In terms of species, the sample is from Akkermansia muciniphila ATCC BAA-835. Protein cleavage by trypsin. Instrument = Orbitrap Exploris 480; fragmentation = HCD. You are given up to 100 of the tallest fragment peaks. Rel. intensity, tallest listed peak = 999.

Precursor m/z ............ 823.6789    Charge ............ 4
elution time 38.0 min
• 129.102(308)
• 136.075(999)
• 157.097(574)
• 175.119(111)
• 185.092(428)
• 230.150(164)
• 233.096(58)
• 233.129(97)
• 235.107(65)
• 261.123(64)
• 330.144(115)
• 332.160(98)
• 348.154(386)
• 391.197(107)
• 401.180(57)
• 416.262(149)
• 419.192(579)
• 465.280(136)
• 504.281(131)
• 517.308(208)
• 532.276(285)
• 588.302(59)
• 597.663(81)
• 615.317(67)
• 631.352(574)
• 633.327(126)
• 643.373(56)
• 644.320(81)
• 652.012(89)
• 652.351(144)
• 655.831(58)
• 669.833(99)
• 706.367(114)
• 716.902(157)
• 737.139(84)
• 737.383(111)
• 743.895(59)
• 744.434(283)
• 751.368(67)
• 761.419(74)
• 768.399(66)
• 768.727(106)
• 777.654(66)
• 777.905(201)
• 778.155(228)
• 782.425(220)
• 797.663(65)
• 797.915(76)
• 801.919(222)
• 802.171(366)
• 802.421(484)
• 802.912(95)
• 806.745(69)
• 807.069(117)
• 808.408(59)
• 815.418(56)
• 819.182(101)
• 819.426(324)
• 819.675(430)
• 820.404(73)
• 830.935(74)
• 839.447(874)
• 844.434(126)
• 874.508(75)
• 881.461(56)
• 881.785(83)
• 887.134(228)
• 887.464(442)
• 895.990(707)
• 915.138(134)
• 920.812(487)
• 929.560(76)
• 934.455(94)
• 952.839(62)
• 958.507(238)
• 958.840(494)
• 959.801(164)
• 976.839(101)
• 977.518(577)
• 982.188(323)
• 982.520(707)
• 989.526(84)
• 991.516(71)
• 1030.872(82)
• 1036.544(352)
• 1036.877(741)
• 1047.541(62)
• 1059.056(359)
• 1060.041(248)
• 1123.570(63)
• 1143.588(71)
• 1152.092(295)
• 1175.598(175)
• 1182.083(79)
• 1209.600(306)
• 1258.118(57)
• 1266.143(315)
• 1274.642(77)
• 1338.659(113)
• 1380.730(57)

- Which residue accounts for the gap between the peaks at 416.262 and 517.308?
  Gap: 101.046 | Match: threonine (T) | Residue mass: 101.048

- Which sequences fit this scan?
  SPYAITKLDGEYYLNMFRAEGKINTAAVR
Confidence: 0.99

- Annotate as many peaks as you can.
  136.075: Y immonium, 157.097: a2, 175.119: y1, 185.092: b2, 230.150: int(TK), 233.129: int(PY-CO), 235.107: int(YA), 261.123: int(PY), 330.144: b3-H2O, 332.160: int(PYA), 348.154: b3, 391.197: a4, 401.180: b4-H2O, 416.262: y4, 419.192: b4, 465.280: y9++, 504.281: a5, 517.308: y5, 532.276: b5, 588.302: b11++, 597.663: y16+++, 615.317: b6-H2O, 631.352: y6, 633.327: b6, 643.373: y12++, 652.012: y17+++, 652.351: y17+++ 13C, 669.833: b12++, 706.367: y18+++, 716.902: y13++, 744.434: y7, 751.368: b13++, 761.419: b7, 768.399: y20+++, 768.727: y20+++ 13C, 777.654: y27++++, 777.905: y27++++ 13C, 778.155: y27++++ 13C2, 782.425: y14++, 801.919: y28++++, 802.171: y28++++ 13C, 802.421: y28++++ 13C2, 806.745: y21+++, 819.182: precursor-H2O++++, 819.426: precursor-NH3++++, 819.675: precursor-NH3++++ 13C, 830.935: y15-NH3++, 839.447: y15++, 844.434: y22+++, 874.508: b8, 887.134: y23+++, 887.464: y16-NH3++, 895.990: y16++, 920.812: y24+++, 929.560: y9, 958.507: y25+++, 958.840: y25+++ 13C, 977.518: y17++, 982.188: y26+++, 982.520: y26+++ 13C, 989.526: b9, 1036.544: y27+++, 1036.877: y27+++ 13C, 1059.056: y18++, 1123.570: y19++, 1143.588: y20-NH3++, 1152.092: y20++, 1175.598: b11, 1182.083: b20++, 1209.600: y21++, 1266.143: y22++, 1274.642: b22++, 1338.659: b12, 1380.730: y24++